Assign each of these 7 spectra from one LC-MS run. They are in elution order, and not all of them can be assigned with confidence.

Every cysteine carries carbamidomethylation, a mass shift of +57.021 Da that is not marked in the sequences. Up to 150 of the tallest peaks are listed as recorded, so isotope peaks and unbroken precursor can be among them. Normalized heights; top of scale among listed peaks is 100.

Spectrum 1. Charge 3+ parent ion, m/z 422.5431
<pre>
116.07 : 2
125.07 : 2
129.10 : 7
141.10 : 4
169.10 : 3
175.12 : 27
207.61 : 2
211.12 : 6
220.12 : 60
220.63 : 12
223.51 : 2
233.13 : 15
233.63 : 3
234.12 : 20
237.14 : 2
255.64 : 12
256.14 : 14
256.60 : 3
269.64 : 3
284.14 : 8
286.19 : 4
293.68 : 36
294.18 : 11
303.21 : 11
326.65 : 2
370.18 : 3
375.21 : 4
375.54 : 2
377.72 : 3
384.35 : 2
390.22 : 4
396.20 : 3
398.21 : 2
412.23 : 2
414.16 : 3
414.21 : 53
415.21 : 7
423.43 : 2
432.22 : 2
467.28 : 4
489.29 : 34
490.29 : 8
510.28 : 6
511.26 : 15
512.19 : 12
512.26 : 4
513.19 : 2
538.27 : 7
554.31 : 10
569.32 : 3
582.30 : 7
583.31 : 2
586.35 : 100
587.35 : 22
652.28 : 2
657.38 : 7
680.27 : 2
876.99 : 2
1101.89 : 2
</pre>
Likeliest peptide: SRTS[Phospho]PAPWKR
Match probability: 90%
Modifications: phosphorylation on S4; Elemental formula: C52H85N18O17P; Monoisotopic mass: 1264.6078 Da; Bond coverage: 6 of 9; Protein match: Serine/arginine repetitive matrix protein 2 (SRRM2, Q9UQ35); Taxon: Homo sapiens
Labelled peaks:
141.10,PA-CO internal
169.10,PA internal
175.12,y1
207.61,b4-H3PO4²⁺
256.14,b5-H3PO4²⁺
256.60,b4²⁺
284.14,PW internal
286.19,y2-NH3
293.68,y4²⁺
294.18,y4²⁺+i
303.21,y2
377.72,y6²⁺
412.23,y7-H3PO4²⁺
414.21,b4-H3PO4
415.21,b4-H3PO4+i
489.29,y3
511.26,b5-H3PO4
512.19,b4
513.19,b4+i
569.32,y4-NH3
582.30,b6-H3PO4
583.31,b6-H3PO4+i
586.35,y4
587.35,y4+i
657.38,y5

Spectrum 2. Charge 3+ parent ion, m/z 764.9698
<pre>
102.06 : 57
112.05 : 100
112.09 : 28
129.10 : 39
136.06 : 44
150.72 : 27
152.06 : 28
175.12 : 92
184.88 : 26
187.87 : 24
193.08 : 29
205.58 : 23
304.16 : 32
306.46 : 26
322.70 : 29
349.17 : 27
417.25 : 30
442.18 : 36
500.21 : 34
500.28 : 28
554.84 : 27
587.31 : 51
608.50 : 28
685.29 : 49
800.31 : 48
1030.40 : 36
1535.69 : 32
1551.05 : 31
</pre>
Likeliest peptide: STSHSGQDTEEAGSSM[Oxidation]ST[Phospho]LER
Match probability: 65%
Not ruled out: STSHSGQDTEEAGSSM[Oxidation]S[Phospho]TLER, probability 5%; STSHSGQDTEEAGSS[Phospho]M[Oxidation]STLER, probability 5%; STSHSGQDTEEAGS[Phospho]SM[Oxidation]STLER, probability 5%
The doubt is over which residue is modified.
Protein match: Netrin receptor DCC (DCC, P43146); Taxon: Homo sapiens
Labelled peaks for the first candidate:
102.06,imm E
112.09,imm R-NH3
175.12,y1
304.16,y2
417.25,y3
442.18,b9-H2O²⁺
500.21,b5
500.28,y4-H3PO4
587.31,y5-H3PO4
685.29,b7
800.31,b8
1030.40,b10

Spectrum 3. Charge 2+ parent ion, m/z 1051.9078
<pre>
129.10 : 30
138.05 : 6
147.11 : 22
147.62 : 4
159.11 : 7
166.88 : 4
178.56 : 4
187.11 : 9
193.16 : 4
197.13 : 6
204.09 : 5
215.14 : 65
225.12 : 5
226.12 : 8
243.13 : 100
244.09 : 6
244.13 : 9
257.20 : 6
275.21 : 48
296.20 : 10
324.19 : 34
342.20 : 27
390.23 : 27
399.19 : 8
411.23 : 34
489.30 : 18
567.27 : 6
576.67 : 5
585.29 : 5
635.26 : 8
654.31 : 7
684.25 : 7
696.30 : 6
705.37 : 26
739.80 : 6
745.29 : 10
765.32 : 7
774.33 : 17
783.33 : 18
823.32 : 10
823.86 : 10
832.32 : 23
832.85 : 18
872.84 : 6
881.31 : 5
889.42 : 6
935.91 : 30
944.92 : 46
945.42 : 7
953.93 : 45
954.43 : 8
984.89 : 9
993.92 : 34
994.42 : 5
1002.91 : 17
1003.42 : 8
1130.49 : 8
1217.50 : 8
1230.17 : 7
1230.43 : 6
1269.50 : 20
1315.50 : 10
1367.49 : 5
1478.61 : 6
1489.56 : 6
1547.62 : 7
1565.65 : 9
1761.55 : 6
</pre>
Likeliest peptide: ELVSSSSSGS[Phospho]DS[Phospho]DSEVDKK
Match probability: 35%
Not ruled out: ELVSSSSS[Phospho]GSDS[Phospho]DSEVDKK, probability 30%; ELVSSSS[Phospho]SGSDS[Phospho]DSEVDKK, probability 10%; ELVSSS[Phospho]SSGSDS[Phospho]DSEVDKK, probability 10%
The doubt is over which residue is modified.
Protein match: Activated RNA polymerase II transcriptional coactivator p15 (SUB1, P53999); Taxon: Homo sapiens
Labelled peaks for the first candidate:
129.10,y1-H2O
147.11,y1
159.11,VS-CO internal
187.11,VS internal
215.14,a2
225.12,b2-H2O
243.13,b2
257.20,y2-H2O
275.21,y2
324.19,b3-H2O
342.20,b3
390.23,y3
411.23,b4-H2O
489.30,y4
585.29,b6-H2O
705.37,y6
745.29,y14-H3PO4²⁺
832.32,y16-H3PO4²⁺
881.31,y16²⁺
889.42,y8-H3PO4
1002.91,prec-H3PO4²⁺
1315.50,y12-H3PO4
1489.56,y14-H3PO4

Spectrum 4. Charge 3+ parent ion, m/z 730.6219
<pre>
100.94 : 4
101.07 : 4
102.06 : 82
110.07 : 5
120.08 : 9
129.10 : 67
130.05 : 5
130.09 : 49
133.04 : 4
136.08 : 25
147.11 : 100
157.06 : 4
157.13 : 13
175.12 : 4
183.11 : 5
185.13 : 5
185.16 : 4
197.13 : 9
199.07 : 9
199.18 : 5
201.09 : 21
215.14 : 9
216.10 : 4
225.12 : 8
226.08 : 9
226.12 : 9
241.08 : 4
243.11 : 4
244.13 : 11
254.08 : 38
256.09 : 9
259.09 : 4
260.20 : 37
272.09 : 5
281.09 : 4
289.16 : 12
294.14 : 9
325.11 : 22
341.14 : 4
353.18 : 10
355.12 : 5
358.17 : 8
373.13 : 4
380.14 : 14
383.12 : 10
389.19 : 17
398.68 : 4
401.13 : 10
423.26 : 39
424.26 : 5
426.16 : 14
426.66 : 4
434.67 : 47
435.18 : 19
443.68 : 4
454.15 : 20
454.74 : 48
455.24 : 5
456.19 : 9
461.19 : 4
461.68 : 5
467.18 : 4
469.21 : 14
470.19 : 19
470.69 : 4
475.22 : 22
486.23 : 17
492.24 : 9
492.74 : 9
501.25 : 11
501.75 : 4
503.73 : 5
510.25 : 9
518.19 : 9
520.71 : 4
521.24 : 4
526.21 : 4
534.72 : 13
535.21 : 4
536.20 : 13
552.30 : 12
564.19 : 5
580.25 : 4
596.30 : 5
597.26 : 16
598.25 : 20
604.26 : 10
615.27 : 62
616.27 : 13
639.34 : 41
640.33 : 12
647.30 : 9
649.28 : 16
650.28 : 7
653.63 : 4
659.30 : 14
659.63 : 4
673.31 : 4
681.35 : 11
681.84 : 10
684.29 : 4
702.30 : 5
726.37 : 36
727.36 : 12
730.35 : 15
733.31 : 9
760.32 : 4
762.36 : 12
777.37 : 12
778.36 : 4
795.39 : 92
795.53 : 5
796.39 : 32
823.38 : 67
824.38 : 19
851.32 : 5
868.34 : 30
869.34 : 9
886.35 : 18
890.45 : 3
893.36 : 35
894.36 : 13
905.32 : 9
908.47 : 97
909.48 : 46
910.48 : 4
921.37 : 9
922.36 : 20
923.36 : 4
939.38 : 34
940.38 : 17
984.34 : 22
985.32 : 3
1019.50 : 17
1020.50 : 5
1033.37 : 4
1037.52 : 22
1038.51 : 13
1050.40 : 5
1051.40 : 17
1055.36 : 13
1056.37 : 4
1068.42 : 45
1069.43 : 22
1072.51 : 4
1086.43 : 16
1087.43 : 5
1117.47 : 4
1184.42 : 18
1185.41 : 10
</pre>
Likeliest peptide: KDNQESS[Phospho]DAELS[Phospho]SSEYIK
Match probability: 60%
Not ruled out: KDNQES[Phospho]SDAELS[Phospho]SSEYIK, probability 35%
The doubt is over which residue is modified.
Protein match: Chromosome alignment-maintaining phosphoprotein 1 (CHAMP1, Q96JM3); Taxon: Homo sapiens
Labelled peaks for the first candidate:
101.07,imm Q
102.06,imm E
129.10,y1-H2O
130.09,y1-NH3
136.08,imm Y
147.11,y1
201.09,AE internal
226.12,b2-H2O
243.11,NQ internal
244.13,b2
260.20,y2
281.09,LS[Phospho] internal
341.14,b3-NH3
358.17,b3
380.14,SEY internal
423.26,y3
424.26,y3+i
443.68,b8-H3PO4²⁺
454.74,y8-H3PO4²⁺
455.24,y8-H3PO4²⁺+i
467.18,SSEY internal
469.21,b4-NH3
486.23,b4
503.73,y8²⁺
552.30,y4
597.26,b5-H2O
598.25,b5-NH3
615.27,b5
616.27,b5+i
639.34,y5
640.33,y5+i
684.29,b6-H2O
702.30,b6
726.37,y6
795.39,y7-H3PO4
796.39,y7-H3PO4+i
886.35,b8-H3PO4
893.36,y7
908.47,y8-H3PO4
909.48,y8-H3PO4+i
910.48,y8-H3PO4+2i
984.34,b8
1037.52,y9-H3PO4
1038.51,y9-H3PO4+i
1055.36,b9
1056.37,b9+i
1086.43,b10-H3PO4
1087.43,b10-H3PO4+i
1117.47,y9-H2O
1184.42,b10

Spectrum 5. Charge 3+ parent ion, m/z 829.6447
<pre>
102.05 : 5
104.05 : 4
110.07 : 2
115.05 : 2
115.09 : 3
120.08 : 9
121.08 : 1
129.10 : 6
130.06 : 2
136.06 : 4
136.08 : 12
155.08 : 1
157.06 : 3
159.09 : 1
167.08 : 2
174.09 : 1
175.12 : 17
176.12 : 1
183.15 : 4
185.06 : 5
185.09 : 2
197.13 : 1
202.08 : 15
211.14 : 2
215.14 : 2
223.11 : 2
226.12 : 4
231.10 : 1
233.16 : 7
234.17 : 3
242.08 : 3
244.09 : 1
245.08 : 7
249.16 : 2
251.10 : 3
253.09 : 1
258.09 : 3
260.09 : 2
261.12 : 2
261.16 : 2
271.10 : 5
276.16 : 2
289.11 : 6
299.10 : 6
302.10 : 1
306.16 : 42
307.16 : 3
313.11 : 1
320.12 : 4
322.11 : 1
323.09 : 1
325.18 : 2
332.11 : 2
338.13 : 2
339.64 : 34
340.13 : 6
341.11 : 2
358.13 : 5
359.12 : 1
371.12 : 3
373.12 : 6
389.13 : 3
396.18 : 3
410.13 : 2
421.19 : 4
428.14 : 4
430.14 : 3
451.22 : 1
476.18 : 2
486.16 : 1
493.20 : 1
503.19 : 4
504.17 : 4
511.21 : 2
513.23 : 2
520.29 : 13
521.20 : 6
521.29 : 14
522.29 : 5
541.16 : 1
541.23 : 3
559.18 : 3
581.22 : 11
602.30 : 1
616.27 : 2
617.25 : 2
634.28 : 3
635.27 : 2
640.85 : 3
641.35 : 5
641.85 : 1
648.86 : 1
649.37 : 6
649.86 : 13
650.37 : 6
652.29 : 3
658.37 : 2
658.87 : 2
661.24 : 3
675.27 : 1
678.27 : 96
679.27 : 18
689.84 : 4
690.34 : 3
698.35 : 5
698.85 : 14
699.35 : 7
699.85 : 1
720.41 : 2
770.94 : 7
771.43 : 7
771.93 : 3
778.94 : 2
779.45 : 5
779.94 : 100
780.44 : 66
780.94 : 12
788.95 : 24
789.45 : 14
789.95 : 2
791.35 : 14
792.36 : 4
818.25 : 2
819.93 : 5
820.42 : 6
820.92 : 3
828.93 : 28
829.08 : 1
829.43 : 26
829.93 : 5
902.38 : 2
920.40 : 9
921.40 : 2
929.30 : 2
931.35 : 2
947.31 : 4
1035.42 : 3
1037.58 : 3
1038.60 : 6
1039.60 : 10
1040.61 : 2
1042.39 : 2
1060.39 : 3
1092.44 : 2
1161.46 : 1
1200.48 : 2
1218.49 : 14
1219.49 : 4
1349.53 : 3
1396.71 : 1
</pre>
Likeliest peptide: SNSSYLGSDEMGS[Phospho]GDELPCDMR
Match probability: 98%
Modifications: phosphorylation on S13; Elemental formula: C94H148N27O44PS3; Monoisotopic mass: 2485.9073 Da; Bond coverage: 12 of 21; Protein match: Phosphatidylinositol 3,4,5-trisphosphate-dependent Rac exchanger 1 protein (PREX1, Q8TCU6); Taxon: Homo sapiens
Labelled peaks:
102.05,imm E
104.05,imm M
136.08,imm Y
174.09,a2
175.12,y1
176.12,y1+i
183.15,LP-CO internal
185.06,b2-NH3
202.08,b2
211.14,LP internal
223.11,SY-CO internal
242.08,GSD-H2O internal
245.08,DE internal
251.10,SY internal
258.09,PC internal
260.09,GSD internal
261.12,a3
271.10,b3-H2O
289.11,b3
302.10,GDE internal
306.16,y2
307.16,y2+i
320.12,SSY-H2O internal
332.11,SDE internal
338.13,SSY internal
339.64,y5²⁺
358.13,b4-H2O
359.12,b4-NH3
373.12,PCD internal
389.13,GSDE internal
396.18,y6²⁺
421.19,y3
451.22,SSYL internal
521.20,b5-H2O
581.22,y4
634.28,b6-H2O
635.27,b6-NH3
652.29,b6
661.24,y5-NH3
675.27,y12-H3PO4²⁺
678.27,y5
679.27,y5+i
791.35,y6
792.36,y6+i
902.38,y7-H2O
920.40,y7
921.40,y7+i
1035.42,y8
1092.44,y9
1161.46,y10-H3PO4
1218.49,y11-H3PO4
1219.49,y11-H3PO4+i
1349.53,y12-H3PO4

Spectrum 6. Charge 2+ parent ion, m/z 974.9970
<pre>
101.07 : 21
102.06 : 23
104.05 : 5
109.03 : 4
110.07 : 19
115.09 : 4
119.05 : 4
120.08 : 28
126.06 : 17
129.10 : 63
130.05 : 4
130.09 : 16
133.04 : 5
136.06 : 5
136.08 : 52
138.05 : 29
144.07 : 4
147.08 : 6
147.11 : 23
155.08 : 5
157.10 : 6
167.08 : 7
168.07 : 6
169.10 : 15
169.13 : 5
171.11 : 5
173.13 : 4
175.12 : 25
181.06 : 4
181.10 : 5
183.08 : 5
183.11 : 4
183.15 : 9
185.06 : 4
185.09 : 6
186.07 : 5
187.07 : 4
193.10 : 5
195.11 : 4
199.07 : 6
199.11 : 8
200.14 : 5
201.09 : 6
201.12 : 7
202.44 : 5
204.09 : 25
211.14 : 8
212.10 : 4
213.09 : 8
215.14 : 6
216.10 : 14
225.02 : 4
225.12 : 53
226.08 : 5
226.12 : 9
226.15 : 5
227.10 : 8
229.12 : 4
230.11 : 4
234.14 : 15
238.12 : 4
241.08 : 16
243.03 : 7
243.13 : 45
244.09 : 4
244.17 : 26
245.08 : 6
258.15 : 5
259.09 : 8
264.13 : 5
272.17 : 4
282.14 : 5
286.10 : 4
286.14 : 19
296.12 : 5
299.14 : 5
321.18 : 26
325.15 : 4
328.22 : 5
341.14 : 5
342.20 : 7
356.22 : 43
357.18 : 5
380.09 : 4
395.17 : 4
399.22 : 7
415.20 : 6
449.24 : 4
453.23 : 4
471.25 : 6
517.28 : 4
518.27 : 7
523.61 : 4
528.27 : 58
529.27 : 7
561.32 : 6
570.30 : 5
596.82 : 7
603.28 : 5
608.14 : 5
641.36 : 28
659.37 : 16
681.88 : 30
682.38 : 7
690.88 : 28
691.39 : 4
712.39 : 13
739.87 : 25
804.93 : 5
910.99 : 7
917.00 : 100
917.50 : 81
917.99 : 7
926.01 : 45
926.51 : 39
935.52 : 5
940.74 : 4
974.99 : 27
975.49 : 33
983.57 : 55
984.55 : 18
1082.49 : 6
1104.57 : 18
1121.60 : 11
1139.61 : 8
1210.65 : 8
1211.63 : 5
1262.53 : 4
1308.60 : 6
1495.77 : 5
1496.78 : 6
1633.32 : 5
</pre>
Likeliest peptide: [Acetyl]-SLLDGLASS[Phospho]PRAPLQSSK
Match probability: 85%
Not ruled out: [Acetyl]-SLLDGLAS[Phospho]SPRAPLQSSK, probability 5%
The doubt is over which residue is modified.
Modifications: acetylation on the N-terminus and phosphorylation on S9; Elemental formula: C80H138N23O31P; Monoisotopic mass: 1947.9667 Da; Bond coverage: 13 of 17; Protein match: Transforming growth factor beta regulator 1 (TBRG1, Q3YBR2); Taxon: Homo sapiens
Labelled peaks for the first candidate:
101.07,imm Q
102.06,a1
129.10,y1-H2O
130.05,b1
130.09,y1-NH3
147.11,y1
169.10,AP internal
171.11,GL internal
183.15,PL-CO internal
201.12,LD-CO internal
211.14,PL internal
215.14,a2
216.10,QS internal
225.12,b2-H2O
229.12,LD internal
234.14,y2
243.13,b2
286.14,LDG internal
321.18,y3
328.22,a3
342.20,LLD internal
356.22,b3
357.18,DGLA internal
399.22,LLDG internal
449.24,y4
453.23,b4-H2O
471.25,b4
528.27,b5
529.27,b5+i
570.30,y11-H3PO4²⁺
596.82,b12-H3PO4²⁺
641.36,b6
659.37,y6
690.88,y14-H3PO4²⁺
712.39,b7
739.87,y14²⁺
804.93,y16-H3PO4²⁺
926.01,prec-H3PO4²⁺
926.51,prec-H3PO4²⁺+i
974.99,prec²⁺
975.49,prec²⁺+i
983.57,y9
1121.60,b11-H3PO4
1139.61,y11-H3PO4
1210.65,y12-H3PO4
1495.77,y15-H3PO4
1496.78,y15-H3PO4+i

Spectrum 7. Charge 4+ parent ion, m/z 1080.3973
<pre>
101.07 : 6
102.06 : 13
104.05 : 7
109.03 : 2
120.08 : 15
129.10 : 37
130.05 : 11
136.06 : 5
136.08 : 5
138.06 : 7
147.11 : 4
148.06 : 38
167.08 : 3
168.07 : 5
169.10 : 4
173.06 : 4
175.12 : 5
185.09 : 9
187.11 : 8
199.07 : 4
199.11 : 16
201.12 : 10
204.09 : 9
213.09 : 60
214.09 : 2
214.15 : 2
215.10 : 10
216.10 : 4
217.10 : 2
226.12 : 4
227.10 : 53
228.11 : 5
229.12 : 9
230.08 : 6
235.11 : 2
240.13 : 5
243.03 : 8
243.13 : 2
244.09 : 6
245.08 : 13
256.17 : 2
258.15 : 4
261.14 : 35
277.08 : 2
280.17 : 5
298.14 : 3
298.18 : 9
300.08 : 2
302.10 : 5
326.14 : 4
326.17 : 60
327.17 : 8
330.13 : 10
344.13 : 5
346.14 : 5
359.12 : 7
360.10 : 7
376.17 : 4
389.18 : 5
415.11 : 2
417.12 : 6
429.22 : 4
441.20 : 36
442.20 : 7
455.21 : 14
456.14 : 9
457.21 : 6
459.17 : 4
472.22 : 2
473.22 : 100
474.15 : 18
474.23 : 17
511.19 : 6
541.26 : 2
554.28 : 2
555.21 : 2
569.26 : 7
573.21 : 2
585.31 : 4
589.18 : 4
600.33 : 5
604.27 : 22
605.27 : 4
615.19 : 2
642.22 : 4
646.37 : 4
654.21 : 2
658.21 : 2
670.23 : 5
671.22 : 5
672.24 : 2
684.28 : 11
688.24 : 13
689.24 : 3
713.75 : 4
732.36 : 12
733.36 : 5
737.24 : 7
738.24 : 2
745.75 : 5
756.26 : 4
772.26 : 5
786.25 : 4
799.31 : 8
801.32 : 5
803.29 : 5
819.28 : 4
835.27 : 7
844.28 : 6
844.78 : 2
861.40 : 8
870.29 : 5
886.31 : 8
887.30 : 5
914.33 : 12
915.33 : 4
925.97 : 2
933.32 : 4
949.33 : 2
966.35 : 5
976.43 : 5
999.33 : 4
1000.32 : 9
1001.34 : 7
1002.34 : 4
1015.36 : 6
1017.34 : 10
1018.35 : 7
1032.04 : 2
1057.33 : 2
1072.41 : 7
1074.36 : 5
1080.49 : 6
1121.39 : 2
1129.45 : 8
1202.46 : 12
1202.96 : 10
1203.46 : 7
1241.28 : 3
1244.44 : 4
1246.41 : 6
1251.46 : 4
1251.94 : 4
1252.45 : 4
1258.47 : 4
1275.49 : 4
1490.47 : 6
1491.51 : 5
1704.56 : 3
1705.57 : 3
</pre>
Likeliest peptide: FSEM[Oxidation]M[Oxidation]NNMGGDEDVDLPEVDGADDDSQDS[Phospho]DDEKMPDLE
Match probability: 75%
Not ruled out: FSEM[Oxidation]MNNM[Oxidation]GGDEDVDLPEVDGADDDSQDS[Phospho]DDEKMPDLE, probability 10%
The doubt is over which residue is modified.
Protein match: Prostaglandin E synthase 3 (PTGES3, Q15185); Taxon: Homo sapiens
Labelled peaks for the first candidate:
101.07,imm Q
102.06,imm E
104.05,imm M
120.08,imm F
130.05,y1-H2O
148.06,y1
230.08,GGD internal
235.11,b2
243.13,y2-H2O
244.09,DGA internal
261.14,y2
302.10,GDE internal
326.17,DLP internal
327.17,DLP internal+i
330.13,DVD internal
344.13,MPD internal
346.14,b3-H2O
359.12,GGDE internal
360.10,DED internal
376.17,y3
389.18,EKM internal
417.12,GDED internal
441.20,PEVD internal
442.20,PEVD internal+i
455.21,y4-H2O
457.21,MPDL internal
459.17,DEDV internal
473.22,y4
474.23,y4+i
511.19,b4
569.26,PEVDGA internal
604.27,y5
605.27,y5+i
658.21,b5
732.36,y6
772.26,b6
861.40,y7
886.31,b7
976.43,y8
999.33,b8-H2O
1000.32,b8-NH3
1017.34,b8
1018.35,b8+i
1057.33,b9-NH3
1074.36,b9
1202.46,y22-H3PO4²⁺
1202.96,y22-H3PO4²⁺+i
1203.46,y22-H3PO4²⁺+2i
1246.41,b11
1251.46,y22²⁺
1258.47,y10
1275.49,y11-H3PO4
1490.47,b13
1704.56,b15
1705.57,b15+i

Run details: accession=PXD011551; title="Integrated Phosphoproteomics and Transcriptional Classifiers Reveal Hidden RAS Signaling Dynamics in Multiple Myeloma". Organism: Homo sapiens. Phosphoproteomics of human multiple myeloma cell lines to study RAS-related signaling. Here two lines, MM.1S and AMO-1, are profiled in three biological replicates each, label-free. Digest: trypsin. Fragmentation: HCD; instrument: Q Exactive Plus.